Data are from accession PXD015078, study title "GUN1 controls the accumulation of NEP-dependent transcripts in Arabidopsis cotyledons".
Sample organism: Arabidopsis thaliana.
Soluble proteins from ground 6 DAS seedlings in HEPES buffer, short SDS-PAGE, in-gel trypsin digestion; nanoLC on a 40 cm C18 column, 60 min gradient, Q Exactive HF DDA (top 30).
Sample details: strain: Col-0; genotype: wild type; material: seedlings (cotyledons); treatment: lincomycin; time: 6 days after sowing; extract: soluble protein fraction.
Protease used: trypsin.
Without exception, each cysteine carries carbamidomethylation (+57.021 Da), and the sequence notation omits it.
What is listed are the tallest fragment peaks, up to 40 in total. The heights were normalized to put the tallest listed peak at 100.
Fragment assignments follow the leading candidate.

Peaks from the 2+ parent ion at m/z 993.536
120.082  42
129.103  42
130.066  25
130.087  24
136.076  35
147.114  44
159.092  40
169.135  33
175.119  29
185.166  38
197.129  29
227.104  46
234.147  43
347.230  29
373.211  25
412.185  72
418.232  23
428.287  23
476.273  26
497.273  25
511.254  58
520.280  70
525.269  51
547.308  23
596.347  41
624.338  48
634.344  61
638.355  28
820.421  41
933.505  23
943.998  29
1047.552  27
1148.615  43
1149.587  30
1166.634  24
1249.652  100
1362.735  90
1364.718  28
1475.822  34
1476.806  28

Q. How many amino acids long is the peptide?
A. Residues: 18.

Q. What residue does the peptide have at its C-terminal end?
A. K, lysine.

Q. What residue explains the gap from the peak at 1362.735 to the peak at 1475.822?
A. A residue mass of 113.084, that of leucine or isoleucine (L/I), matches the observed gap of 113.087.

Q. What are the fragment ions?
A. 147.11 is y1; 234.15 is y2; 347.23 is y3; 476.27 is y4; 547.31 is y5; 634.34 is y6; 820.42 is y7; 933.51 is y8; 1047.55 is y9; 1148.62 is y10; 1249.65 is y11; 1362.74 is y12; 1475.82 is y13; 944.00 is y17++; 197.13 is b2; 511.25 is b5; 624.34 is b6; 1166.63 is b11; 129.10 is y1-H2O; 130.09 is y1-NH3; 169.14 is a2; 596.35 is a6; 227.10 is internal-PE; 412.19 is internal-PEGQ; 525.27 is internal-PEGQI; 638.36 is internal-PEGQII; 159.09 is immonium W

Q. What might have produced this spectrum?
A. VPEGQIITTNLWSAELSK
Est. probability: 0.99

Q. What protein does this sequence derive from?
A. UDP-glucose 6-dehydrogenase 2 (UGD2, Q9LIA8), residues 199 to 216 (other genes whose proteins hold it: 2).

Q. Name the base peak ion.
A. m/z 1249.652 is y11: the last 11 residues (TTNLWSAELSK), charge 1+.

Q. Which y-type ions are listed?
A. y1, y2, y3, y4, y5, y6, y7, y8, y9, y10, y11, y12, y13 and y17.

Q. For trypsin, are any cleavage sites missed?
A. Count: 0.